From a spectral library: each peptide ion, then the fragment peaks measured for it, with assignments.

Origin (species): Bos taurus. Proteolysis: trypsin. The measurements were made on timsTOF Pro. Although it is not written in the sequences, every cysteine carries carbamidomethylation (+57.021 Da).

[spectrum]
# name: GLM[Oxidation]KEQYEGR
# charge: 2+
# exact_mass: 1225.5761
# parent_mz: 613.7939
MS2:
[232.142, 0.04] (y2)
[300.136, 0.01] (b3-H2O)
[318.149, 0.05] (b3)
[361.181, 0.02] (y3)
[382.243, 0.02] (b4-CH4SO)
[446.235, 0.02] (b4)
[453.699, 0.03]
[455.225, 0.05] (y7++)
[488.732, 0.01]
[496.743, 0.09] (y8-CH4SO++)
[510.520, 0.02]
[511.285, 0.02] (b5-CH4SO)
[511.748, 0.01]
[520.228, 0.02] (y8-NH3++)
[524.246, 0.09] (y4)
[528.742, 0.32] (y8++)
[530.258, 0.01]
[540.254, 0.02]
[541.265, 0.02]
[547.250, 0.01]
[554.270, 0.01]
[572.785, 0.01]
[573.283, 0.02]
[575.284, 0.05] (b5)
[576.428, 0.02]
[577.255, 0.01]
[577.825, 0.01]
[578.098, 0.01]
[581.794, 1.00] (prec-CH4SO++)
[582.326, 0.01]
[583.310, 0.01]
[585.287, 0.06] (y9++)
[590.283, 0.01]
[591.270, 0.01]
[596.259, 0.01]
[596.278, 0.03]
[596.773, 0.01]
[604.769, 0.01]
[604.794, 0.07] (prec-H2O++)
[605.287, 0.10] (prec-NH3++)
[615.810, 0.02]
[635.280, 0.02] (y5-NH3)
[652.305, 0.19] (y5)
[669.320, 0.01]
[703.341, 0.02] (b6)
[781.306, 0.01]
[781.345, 0.32] (y6)
[782.336, 0.04]
[782.360, 0.05]
[783.352, 0.01]
[813.367, 0.01]
[849.417, 0.01]
[867.402, 0.01]
[909.407, 0.02]
[909.440, 0.18] (y7)
[910.479, 0.01]
[992.484, 0.01] (y8-CH4SO)
[993.467, 0.02]
[995.432, 0.01]
[995.449, 0.02] (b8)
[1056.477, 0.06] (y8)
Confidence in the match: very high, 99%

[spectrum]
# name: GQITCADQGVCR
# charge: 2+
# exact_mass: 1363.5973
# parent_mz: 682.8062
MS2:
[231.109, 0.06]
[242.117, 0.06]
[299.171, 0.28] (b3)
[326.170, 0.05]
[335.133, 0.05]
[335.153, 0.18] (y2)
[355.193, 0.07]
[372.228, 0.05]
[382.209, 0.10] (b4-H2O)
[400.219, 0.34] (b4)
[426.149, 0.06]
[434.214, 0.13] (y3)
[453.285, 0.05]
[484.202, 0.05]
[491.242, 0.36] (y4)
[492.236, 0.10]
[497.214, 0.06]
[505.694, 0.06]
[525.215, 0.09] (y9-NH3++)
[533.724, 0.45] (y9++)
[539.726, 0.05]
[542.236, 0.08] (b5-H2O)
[560.247, 0.08] (b5)
[576.299, 0.06]
[581.269, 0.11]
[581.762, 0.06]
[590.266, 0.84] (y10++)
[602.267, 0.13] (y5-NH3)
[613.273, 0.06] (b6-H2O)
[613.288, 0.05]
[619.294, 0.33] (y5)
[629.766, 0.10]
[631.288, 0.14] (b6)
[632.800, 0.07]
[637.267, 0.05]
[646.285, 0.05]
[652.791, 0.06]
[654.288, 0.09] (y11++)
[656.314, 0.05]
[664.793, 0.07]
[665.790, 0.19]
[671.725, 0.05]
[673.298, 0.05]
[673.322, 0.08]
[673.805, 0.19] (prec-H2O++)
[674.298, 0.80] (prec-NH3++)
[690.292, 0.05]
[717.315, 0.07]
[734.326, 0.75] (y6)
[746.313, 0.16] (b7)
[788.350, 0.08]
[805.362, 0.73] (y7)
[807.353, 0.10]
[857.362, 0.08]
[875.374, 0.05]
[931.387, 0.07] (b9)
[965.392, 0.56] (y8)
[966.359, 0.05]
[966.442, 0.05]
[1031.471, 0.05]
[1066.439, 1.00] (y9)
[1179.527, 0.09] (y10)
[1180.513, 0.08]
[1205.483, 0.05]
Confidence in the match: very high, 99%